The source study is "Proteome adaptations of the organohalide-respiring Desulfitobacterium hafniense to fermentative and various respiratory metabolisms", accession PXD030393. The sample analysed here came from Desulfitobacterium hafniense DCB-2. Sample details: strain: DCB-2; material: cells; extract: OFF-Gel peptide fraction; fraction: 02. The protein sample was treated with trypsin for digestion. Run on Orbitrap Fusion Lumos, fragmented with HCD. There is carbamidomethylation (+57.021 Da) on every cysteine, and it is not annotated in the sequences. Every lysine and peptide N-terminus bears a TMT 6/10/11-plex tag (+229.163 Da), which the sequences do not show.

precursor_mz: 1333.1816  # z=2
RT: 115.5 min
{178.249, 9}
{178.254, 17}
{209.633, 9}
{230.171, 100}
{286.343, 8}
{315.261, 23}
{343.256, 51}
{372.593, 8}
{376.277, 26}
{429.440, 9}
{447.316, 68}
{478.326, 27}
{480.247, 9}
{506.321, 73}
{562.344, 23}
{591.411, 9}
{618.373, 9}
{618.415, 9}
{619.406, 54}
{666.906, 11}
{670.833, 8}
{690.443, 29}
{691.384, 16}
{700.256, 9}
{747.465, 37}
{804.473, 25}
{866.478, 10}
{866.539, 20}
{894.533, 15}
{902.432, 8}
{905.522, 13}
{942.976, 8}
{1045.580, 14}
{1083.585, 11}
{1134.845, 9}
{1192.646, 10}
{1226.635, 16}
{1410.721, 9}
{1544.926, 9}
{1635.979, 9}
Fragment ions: 376.277 is y1 +K | 447.316 is y2 +A | 562.344 is y3 +D | 691.384 is y4 +E | 804.473 is y5 +L | 905.522 is y6 +T | 343.256 is b1 +L | 506.321 is b2 +Y | 619.406 is b3 +L | 690.443 is b4 +A | 747.465 is b5 +G | 894.533 is b6 +F | 1045.580 is y8-CH4SO | 1192.646 is y9-CH4SO | 315.261 is a1 | 478.326 is a2 | 591.411 is a3 | 866.539 is a6 | 230.171 is tag ion
Suggested sequence: LYLAGFGCGGPSFGM(+15.99)TLEDAK (prob. 0.99)
Calculated monoisotopic mass: 2664.3333 Da
Precursor mass error: +5.7 ppm
Matched intensity: 76%
Source protein: HesB/YadR/YfhF-family protein (Dhaf_3213, B8G1I0)
Residues: 28-48
Species: Desulfitobacterium hafniense
Precursor neutral mass: 2664.349 Da
Order not fixed by the main ion series: G7-M15